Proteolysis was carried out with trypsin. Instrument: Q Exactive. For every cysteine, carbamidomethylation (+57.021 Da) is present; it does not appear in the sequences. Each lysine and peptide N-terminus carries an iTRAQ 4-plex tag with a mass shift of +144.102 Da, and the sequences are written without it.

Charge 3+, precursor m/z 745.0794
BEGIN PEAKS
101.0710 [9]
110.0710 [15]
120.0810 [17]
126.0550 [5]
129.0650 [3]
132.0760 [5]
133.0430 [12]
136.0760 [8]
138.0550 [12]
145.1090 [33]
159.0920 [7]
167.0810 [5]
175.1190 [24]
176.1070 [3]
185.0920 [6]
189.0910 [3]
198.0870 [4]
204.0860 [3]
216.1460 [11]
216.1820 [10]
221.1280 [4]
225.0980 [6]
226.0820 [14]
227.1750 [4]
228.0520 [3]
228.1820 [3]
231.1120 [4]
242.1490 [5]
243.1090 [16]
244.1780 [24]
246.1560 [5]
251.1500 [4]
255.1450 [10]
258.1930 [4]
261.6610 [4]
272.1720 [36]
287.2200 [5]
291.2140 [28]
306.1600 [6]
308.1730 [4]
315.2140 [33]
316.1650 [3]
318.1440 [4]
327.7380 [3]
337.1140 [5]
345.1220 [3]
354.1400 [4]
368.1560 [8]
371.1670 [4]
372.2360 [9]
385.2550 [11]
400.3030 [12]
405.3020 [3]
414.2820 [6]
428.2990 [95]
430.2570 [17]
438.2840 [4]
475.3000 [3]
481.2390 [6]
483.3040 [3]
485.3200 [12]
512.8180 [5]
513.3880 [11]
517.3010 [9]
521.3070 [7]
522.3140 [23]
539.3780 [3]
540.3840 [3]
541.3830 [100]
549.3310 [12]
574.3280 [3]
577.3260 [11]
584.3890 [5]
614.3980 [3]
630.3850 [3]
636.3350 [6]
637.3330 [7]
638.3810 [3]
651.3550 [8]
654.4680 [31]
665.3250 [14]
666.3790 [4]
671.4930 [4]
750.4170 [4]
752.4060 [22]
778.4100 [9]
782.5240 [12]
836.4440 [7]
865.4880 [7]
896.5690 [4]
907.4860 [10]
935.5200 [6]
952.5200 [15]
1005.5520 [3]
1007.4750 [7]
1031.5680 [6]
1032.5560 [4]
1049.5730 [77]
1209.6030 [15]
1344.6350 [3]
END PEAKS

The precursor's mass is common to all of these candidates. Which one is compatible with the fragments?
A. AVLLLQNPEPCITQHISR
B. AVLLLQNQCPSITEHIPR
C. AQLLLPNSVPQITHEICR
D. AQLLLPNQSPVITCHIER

Choose B, AVLLLQNQCPSITEHIPR. The counts of b and y ions that match are 8 for A, 18 for B, 2 for C and 2 for D.

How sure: high, 99%
Peak labels: 175.1190 y_1, 272.1720 y_2, 385.2550 y_3, 522.3140 y_4, 261.6610 y_4^2, 651.3550 y_5, 752.4060 y_6, 865.4880 y_7, 952.5200 y_8, 1049.5730 y_9, 1209.6030 y_10, 216.1460 b_1, 315.2140 b_2, 428.2990 b_3, 541.3830 b_4, 654.4680 b_5, 782.5240 b_6, 896.5690 b_7, 255.1450 y_2-17, 1031.5680 y_9-18, 1032.5560 y_9-17, 287.2200 a_2, 400.3030 a_3, 513.3880 a_4, 167.0810 internal PS-18, 185.0920 internal PS, 227.1750 internal LL, 242.1490 internal LQ, 243.1090 internal QN, 251.1500 internal HI, 345.1220 internal CPS, 368.1560 internal TEH, 371.1670 internal QNQ, 481.2390 internal ITEH, 665.3250 internal PSITEH, 101.0710 imm Q, 110.0710 imm H, 133.0430 imm C(cam), 145.1090 tag ion